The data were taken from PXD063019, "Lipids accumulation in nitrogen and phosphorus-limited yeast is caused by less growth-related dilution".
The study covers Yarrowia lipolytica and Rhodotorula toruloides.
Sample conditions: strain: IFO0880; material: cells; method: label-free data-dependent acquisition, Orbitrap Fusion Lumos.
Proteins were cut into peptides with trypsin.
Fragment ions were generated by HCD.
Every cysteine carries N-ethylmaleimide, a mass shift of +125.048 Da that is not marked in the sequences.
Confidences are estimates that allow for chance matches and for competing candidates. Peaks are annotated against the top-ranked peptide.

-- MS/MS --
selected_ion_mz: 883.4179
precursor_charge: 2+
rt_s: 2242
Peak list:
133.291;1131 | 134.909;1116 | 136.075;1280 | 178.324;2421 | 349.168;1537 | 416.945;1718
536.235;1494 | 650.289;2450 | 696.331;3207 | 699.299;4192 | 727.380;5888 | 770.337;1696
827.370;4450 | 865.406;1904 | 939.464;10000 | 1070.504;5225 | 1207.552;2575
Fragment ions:
y7+: 727.380
y9+: 939.464
y10+: 1070.504
y11+: 1207.552
b7+: 696.331
b8+: 827.370
Proposed peptide: STGEALHMPDGPQQAAR (confidence 0.90)
Bond coverage: 4 of 16 | Precursor neutral mass: 1764.821 Da | Order taken from the database: S1-L6, P9-D10, G11-R17